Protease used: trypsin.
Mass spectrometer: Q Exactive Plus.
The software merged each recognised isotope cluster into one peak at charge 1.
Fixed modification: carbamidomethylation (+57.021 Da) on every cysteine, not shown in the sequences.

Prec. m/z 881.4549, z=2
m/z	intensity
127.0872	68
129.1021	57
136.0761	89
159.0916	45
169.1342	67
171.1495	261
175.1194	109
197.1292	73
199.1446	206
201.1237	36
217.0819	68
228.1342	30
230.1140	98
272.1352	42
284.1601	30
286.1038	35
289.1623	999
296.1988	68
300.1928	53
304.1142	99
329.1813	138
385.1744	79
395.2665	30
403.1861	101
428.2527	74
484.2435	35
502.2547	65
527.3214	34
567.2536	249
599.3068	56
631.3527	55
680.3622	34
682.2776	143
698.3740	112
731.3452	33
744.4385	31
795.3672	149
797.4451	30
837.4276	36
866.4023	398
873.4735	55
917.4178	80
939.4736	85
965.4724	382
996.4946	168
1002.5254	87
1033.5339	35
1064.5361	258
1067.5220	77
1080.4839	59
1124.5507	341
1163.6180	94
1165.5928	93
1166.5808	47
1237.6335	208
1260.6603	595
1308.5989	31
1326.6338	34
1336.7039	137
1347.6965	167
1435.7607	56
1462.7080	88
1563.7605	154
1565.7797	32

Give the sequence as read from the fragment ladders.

Neutral precursor mass: 1760.895 Da, from m/z 881.4549 at charge 2+.

Here is the y series, read from the C-terminus and starting from water plus a proton (19.018):
y1 175.1194: +156.1016 = R
y2 289.1623: +114.0429 = N
y4 567.2536: +278.0913 = tentatively D + Y, or F + M, or M + M(+15.99), order unknown
y5 682.2776: +115.0240 = D
y6 795.3672: +113.0896 = L/I
y7 866.4023: +71.0351 = A
y8 965.4724: +99.0701 = V
y9 1064.5361: +99.0637 = V
y10 1163.6180: +99.0819 = V
y11 1260.6603: +97.0423 = P
y12 1347.6965: +87.0362 = S
y13 1462.7080: +115.0115 = D
y14 1563.7605: +101.0525 = T
From the last y ion to the whole peptide (MH+): 198.14 = a mass that would fit V + V

b fragments, read from the N-terminus, starting with one proton (1.007):
b2 199.1446: +198.1373 = a mass that would fit V + V
b3 300.1928: +101.0482 = T
b5 502.2547: +202.0619 = tentatively A + M, or D + S, order unknown
b6 599.3068: +97.0521 = P
b7 698.3740: +99.0672 = V
b8 797.4451: +99.0711 = V

What the steps support is {198.1373}TDSPVVVALD{278.0913}NR; they leave the rest open. L stands for leucine or isoleucine, which have the same mass.

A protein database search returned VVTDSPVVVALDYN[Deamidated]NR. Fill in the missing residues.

VV accounts for the 198.1373 gap (calc. 198.137).
YN[Deamidated] accounts for the 278.0913 gap (calc. 278.090).
Peptide mass: 1760.894 Da (calculated).

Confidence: near certain
Ions assigned: {"y(1)+ +R": 175.1194, "y(2)+ +N": 289.1623, "y(4)+ +YN[Deamidated]": 567.2536, "y(5)+ +D": 682.2776, "y(6)+ +L": 795.3672, "y(7)+ +A": 866.4023, "y(8)+ +V": 965.4724, "y(9)+ +V": 1064.5361, "y(10)+ +V": 1163.6180, "y(11)+ +P": 1260.6603, "y(12)+ +S": 1347.6965, "y(13)+ +D": 1462.7080, "y(14)+ +T": 1563.7605, "b(2)+ +VV": 199.1446, "b(3)+ +T": 300.1928, "b(5)+ +DS": 502.2547, "b(6)+ +P": 599.3068, "b(7)+ +V": 698.3740, "b(8)+ +V": 797.4451, "y(2)-NH3+": 272.1352, "b(5)-H2O+": 484.2435, "b(7)-H2O+": 680.3622, "a(2)+": 171.1495, "int(PV-CO)": 169.1342, "int(PV)": 197.1292, "int(VT)": 201.1237, "int(TD)": 217.0819, "int(SPV)": 284.1601, "int(TDS-H2O)": 286.1038, "int(PVV)": 296.1988, "int(TDS)": 304.1142, "int(PVVV)": 395.2665, "int(VTDS)": 403.1861, "imm(Y)": 136.0761}